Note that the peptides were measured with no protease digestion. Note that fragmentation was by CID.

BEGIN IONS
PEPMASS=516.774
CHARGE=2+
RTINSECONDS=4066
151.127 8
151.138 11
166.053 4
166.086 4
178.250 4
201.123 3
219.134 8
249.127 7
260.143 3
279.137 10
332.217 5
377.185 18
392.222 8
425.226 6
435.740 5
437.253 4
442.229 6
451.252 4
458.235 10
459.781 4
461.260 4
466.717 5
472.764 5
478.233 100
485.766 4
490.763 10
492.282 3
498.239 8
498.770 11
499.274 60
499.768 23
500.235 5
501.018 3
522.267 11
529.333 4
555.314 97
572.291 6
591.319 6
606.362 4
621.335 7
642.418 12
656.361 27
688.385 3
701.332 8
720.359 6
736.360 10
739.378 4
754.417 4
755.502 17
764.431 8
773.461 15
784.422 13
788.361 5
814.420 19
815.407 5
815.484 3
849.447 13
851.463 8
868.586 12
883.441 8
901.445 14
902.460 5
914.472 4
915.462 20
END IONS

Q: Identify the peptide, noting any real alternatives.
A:
- ALQELTQMV, probability 99%

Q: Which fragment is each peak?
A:
- 249.127: y2 +MV
- 377.185: y3 +Q
- 478.233: y4 +T
- 591.319: y5 +L
- 720.359: y6 +E
- 442.229: b4
- 555.314: b5 +L
- 656.361: b6 +T
- 784.422: b7 +Q
- 915.462: b8 +M

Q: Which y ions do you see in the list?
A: y2, y3, y4, y5 and y6.

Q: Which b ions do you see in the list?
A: b4, b5, b6, b7 and b8.

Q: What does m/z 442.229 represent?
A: The peak at m/z 442.229 is the ion b4, which here means the first 4 residues (ALQE), charge 1+.